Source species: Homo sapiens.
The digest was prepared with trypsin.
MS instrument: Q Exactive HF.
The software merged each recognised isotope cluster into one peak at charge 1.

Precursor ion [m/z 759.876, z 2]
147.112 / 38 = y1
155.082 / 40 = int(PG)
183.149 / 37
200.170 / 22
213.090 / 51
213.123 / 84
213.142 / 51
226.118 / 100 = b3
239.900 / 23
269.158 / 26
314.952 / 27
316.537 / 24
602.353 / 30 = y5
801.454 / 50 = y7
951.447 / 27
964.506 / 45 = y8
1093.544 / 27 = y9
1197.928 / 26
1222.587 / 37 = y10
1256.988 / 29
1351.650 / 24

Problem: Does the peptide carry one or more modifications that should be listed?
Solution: None to report.

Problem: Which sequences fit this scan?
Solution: APGAEEYAQQDVLK
Estimated confidence: confident, 99%
Next best: none close

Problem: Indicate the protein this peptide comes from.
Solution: 2',3'-cyclic-nucleotide 3'-phosphodiesterase (CNP, P09543), residues 262 to 275.

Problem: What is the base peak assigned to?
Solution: m/z 226.118 is b3: the first 3 residues (APG), charge 1+.

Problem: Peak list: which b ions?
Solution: b3.